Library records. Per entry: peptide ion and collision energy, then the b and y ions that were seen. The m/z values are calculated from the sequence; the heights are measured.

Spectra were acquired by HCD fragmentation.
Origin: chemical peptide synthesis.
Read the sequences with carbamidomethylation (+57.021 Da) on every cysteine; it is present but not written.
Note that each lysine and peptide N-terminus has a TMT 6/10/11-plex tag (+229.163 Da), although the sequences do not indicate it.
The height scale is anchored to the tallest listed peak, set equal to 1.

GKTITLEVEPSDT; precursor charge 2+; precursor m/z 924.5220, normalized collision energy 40
#1 120.066   0.040 [y1]
#2 235.092   0.050 [y2]
#3 287.192   0.020 [b1]
#4 322.124   0.040 [y3]
#5 419.177   0.190 [y4]
#6 536.860   0.390 [b6^2+]
#7 601.381   1.000 [b7^2+]
#8 644.450   0.120 [b2]
#9 650.916   0.130 [b8^2+]
#10 715.437   0.060 [b9^2+]
#11 745.497   0.130 [b3]
#12 858.581   0.130 [b4]
#13 959.629   0.150 [b5]
#14 1072.713   0.110 [b6]
#15 1201.756   0.220 [b7]
#16 1300.824   0.040 [b8]
#17 1429.867   0.020 [b9]

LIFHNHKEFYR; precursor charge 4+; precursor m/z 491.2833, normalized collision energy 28
#1 175.119   0.360 [y1]
#2 338.182   0.040 [y2]
#3 343.254   0.360 [b1]
#4 370.208   0.170 [y6^3+]
#5 370.736   0.230 [b4^2+]
#6 408.223   0.150 [y7^3+]
#7 427.758   0.190 [b5^2+]
#8 450.280   0.110 [b7^3+]
#9 453.909   0.150 [y8^3+]
#10 456.338   0.750 [b2]
#11 485.251   0.160 [y3]
#12 486.279   0.530 [y5^2+]
#13 493.294   0.150 [b8^3+]
#14 496.287   0.070 [b6^2+]
#15 502.932   0.030 [y9^3+]
#16 540.626   0.040 [y10^3+]
#17 542.317   0.070 [b9^3+]
#18 554.809   0.880 [y6^2+]
#19 596.671   0.110 [b10^3+]
#20 603.407   1.000 [b3]
#21 611.830   0.960 [y7^2+]
#22 614.293   0.240 [y4]
#23 680.360   0.240 [y8^2+]
#24 740.466   0.120 [b4]
#25 753.894   0.110 [y9^2+]
#26 854.509   0.090 [b5]
#27 1108.610   0.030 [y6]

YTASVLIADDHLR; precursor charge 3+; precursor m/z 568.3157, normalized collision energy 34
#1 175.119   0.260 [y1]
#2 213.135   0.030 [y3^2+]
#3 270.648   0.050 [y4^2+]
#4 288.203   0.150 [y2]
#5 328.162   0.070 [y5^2+]
#6 363.680   0.200 [y6^2+]
#7 393.234   0.060 [b1]
#8 420.222   0.160 [y7^2+]
#9 425.262   0.450 [y3]
#10 476.764   0.060 [y8^2+]
#11 494.281   0.070 [b2]
#12 540.289   0.310 [y4]
#13 565.318   0.210 [b3]
#14 652.350   0.770 [b4]
#15 655.316   0.380 [y5]
#16 726.353   1.000 [y6]
#17 751.419   0.910 [b5]
#18 839.437   0.500 [y7]
#19 864.503   0.460 [b6]
#20 952.521   0.150 [y8]
#21 977.587   0.030 [b7]

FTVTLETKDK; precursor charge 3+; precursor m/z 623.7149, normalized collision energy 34
#1 376.276   1.000 [y1]
#2 377.239   0.430 [b1]
#3 424.784   0.070 [y3^2+]
#4 475.308   0.300 [y4^2+]
#5 478.286   0.430 [b2]
#6 491.303   0.220 [y2]
#7 539.829   0.130 [y5^2+]
#8 577.355   0.280 [b3]
#9 596.371   0.170 [y6^2+]
#10 646.895   0.340 [y7^2+]
#11 678.402   0.320 [b4]
#12 689.921   0.070 [b8^2+]
#13 696.429   0.290 [y8^2+]
#14 746.953   0.460 [y9^2+]
#15 747.434   0.680 [b9^2+]
#16 791.486   0.280 [b5]
#17 920.529   0.320 [b6]
#18 949.608   0.160 [y4]
#19 1021.577   0.080 [b7]
#20 1078.651   0.180 [y5]
#21 1191.735   0.110 [y6]
#22 1292.783   0.160 [y7]
#23 1391.851   0.020 [y8]
#24 1492.899   0.030 [y9]

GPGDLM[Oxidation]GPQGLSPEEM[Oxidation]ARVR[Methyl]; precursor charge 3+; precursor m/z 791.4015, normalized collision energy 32
#1 189.135   0.270 [y1]
#2 222.656   0.020 [y3^2+]
#3 258.174   0.040 [y4^2+]
#4 287.192   0.140 [b1]
#5 288.203   0.040 [y2]
#6 331.692   0.080 [y5^2+]
#7 396.213   0.100 [y6^2+]
#8 441.266   0.020 [b3]
#9 509.261   0.070 [y8^2+]
#10 515.341   0.020 [y4]
#11 552.777   0.040 [y9^2+]
#12 556.293   0.570 [b4]
#13 637.830   0.030 [y11^2+]
#14 669.377   0.160 [b5]
#15 750.385   0.060 [y13^2+]
#16 778.896   0.030 [y14^2+]
#17 791.419   1.000 [y6]
#18 816.412   0.160 [b6]
#19 873.434   0.120 [b7]
#20 908.956   0.050 [y16^2+]
#21 1017.515   0.030 [y8]
#22 1043.506   0.030 [y19^2+]
#23 1098.545   0.020 [b9]
#24 1104.547   0.020 [y9]
#25 1155.567   0.020 [b10]
#26 1268.651   0.010 [b11]
#27 1355.683   0.020 [b12]

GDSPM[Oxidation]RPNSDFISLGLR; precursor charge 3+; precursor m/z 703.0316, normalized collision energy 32
#1 175.119   0.428 [y1]
#2 402.219   1.000 [b2]
#3 445.224   0.286 [b6^2+]
#4 489.251   0.286 [b3]
#5 651.801   0.428 [b10^2+]
#6 805.493   0.714 [y7]
#7 825.393   0.143 [b13^2+]
#8 853.438   0.428 [y15^2+]
#9 910.446   0.143 [b15^2+]
#10 910.952   0.286 [y16^2+]
#11 1218.648   0.428 [y11]

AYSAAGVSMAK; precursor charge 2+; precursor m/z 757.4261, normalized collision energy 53
#1 301.207   1.000 [b1]
#2 376.276   0.150 [y1]
#3 447.313   0.080 [y2]
#4 464.271   0.330 [b2]
#5 551.303   0.330 [b3]
#6 578.353   0.020 [y3]
#7 622.340   0.170 [b4]
#8 665.385   0.060 [y4]
#9 693.377   0.100 [b5]
#10 750.398   0.110 [b6]
#11 821.475   0.020 [y6]
#12 849.467   0.020 [b7]

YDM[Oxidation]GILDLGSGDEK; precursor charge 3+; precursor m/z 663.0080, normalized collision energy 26
#1 376.276   0.190 [y1]
#2 411.214   0.020 [y6^2+]
#3 467.756   0.060 [y7^2+]
#4 505.318   0.230 [y2]
#5 508.260   0.090 [b2]
#6 525.269   0.050 [y8^2+]
#7 581.811   0.060 [y9^2+]
#8 620.345   0.210 [y3]
#9 655.296   0.090 [b3]
#10 677.367   0.500 [y4]
#11 712.317   0.260 [b4]
#12 764.399   0.390 [y5]
#13 821.420   1.000 [y6]
#14 825.401   0.190 [b5]
#15 934.504   0.170 [y7]
#16 938.485   0.080 [b6]
#17 1049.531   0.270 [y8]
#18 1053.512   0.100 [b7]
#19 1162.615   0.150 [y9]